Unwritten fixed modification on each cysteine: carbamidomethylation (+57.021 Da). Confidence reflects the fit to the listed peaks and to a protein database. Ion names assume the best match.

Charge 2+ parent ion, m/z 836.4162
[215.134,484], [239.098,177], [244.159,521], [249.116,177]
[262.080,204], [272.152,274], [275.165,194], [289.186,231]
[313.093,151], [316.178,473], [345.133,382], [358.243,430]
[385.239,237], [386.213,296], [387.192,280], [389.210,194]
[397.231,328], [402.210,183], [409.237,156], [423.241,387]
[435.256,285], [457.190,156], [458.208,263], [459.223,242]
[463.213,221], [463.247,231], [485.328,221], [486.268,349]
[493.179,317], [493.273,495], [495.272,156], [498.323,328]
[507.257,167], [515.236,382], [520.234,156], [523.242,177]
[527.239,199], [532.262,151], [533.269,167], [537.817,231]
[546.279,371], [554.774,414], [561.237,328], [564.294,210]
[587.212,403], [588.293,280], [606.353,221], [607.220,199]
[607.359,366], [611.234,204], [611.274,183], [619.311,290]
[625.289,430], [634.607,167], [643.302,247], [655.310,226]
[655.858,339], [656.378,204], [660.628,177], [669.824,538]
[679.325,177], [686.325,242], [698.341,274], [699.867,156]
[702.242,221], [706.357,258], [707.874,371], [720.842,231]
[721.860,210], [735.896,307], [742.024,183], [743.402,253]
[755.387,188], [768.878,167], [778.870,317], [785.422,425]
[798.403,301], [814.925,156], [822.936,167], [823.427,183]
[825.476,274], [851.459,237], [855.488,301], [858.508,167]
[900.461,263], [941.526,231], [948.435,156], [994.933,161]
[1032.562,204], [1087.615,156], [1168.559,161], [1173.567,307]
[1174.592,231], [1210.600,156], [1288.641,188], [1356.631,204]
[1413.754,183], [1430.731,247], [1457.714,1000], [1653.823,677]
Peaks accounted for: y3 275.165 | y5 493.273 | y6 606.353 | y10++ 554.774 | y12 1356.631 | y13 1457.714 | b2 215.134 | b3 316.178 | b4 463.247 | b5 564.294 | y12-H2O++ 669.824 | y13-NH3++ 720.842 | b5-H2O 546.279 | a4 435.256
Matches: {"TLTFTCDNILAFGAK": 0.90}
Theoretical neutral mass: 1670.8338 Da
Matched intensity: 20%
Bonds covered: 7 of 14
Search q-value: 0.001
Observed mass: 1670.818 Da

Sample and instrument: Enzymatic digestion was performed using trypsin.